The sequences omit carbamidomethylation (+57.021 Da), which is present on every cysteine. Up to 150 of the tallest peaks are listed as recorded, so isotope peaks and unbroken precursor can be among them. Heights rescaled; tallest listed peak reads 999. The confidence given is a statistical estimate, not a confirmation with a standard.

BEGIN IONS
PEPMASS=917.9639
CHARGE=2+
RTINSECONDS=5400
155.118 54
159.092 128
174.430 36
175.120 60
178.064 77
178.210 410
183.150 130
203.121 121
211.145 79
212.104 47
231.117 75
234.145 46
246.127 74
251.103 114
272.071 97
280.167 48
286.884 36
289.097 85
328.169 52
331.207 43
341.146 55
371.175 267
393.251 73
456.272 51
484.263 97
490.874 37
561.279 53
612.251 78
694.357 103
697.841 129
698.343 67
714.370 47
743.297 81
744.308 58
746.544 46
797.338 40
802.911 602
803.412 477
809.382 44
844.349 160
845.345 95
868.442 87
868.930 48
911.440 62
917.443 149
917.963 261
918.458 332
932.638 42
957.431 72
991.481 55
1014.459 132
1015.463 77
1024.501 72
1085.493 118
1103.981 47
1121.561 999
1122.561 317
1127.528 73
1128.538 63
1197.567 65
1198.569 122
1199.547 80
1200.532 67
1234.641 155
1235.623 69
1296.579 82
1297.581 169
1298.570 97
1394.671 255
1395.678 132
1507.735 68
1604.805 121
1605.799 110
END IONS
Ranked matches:
1. VMPICLPSKDYAEVGR, 0.99
Mods: only the fixed ones; Formula: C80H131N21O24S2; Matched intensity: 59%; Backbone bonds with an ion: 11 of 15; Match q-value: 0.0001; Neutral mass: 1833.913 Da; Stretches of unproven order: S8-K9, Y11-E13, V14-G15
Fragment assignments: y1 at 175.120; y3 at 331.207; y6 at 694.357; y7 at 809.382; y9 at 1024.501; y10 at 1121.561; y10++ at 561.279; y11 at 1234.641; y12 at 1394.671; y12++ at 697.841; y13 at 1507.735; y14 at 1604.805; y14++ at 802.911; y15++ at 868.442; b2 at 231.117; b3 at 328.169; b6 at 714.370; a2 at 203.121; precursor++ at 917.963; internal-PI-CO at 183.150; internal-PI at 211.145; internal-PIC at 371.175; internal-PICL at 484.263; y12++ isotope at 698.343; y14++ isotope at 803.412; precursor++ isotope at 918.458; y10 isotope at 1122.561; y12 isotope at 1395.678; y14 isotope at 1605.799

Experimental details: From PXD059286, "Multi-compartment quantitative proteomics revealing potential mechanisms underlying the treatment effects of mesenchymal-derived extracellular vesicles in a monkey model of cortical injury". Sample: Macaca mulatta. Recorded for this sample: material: depleted plasma; health: cortical injury of primary motor cortex; time: 14 days after injury (before second infusion). Digestion protease: trypsin. Peptides were fragmented with HCD and the spectra were recorded on Orbitrap Fusion Lumos.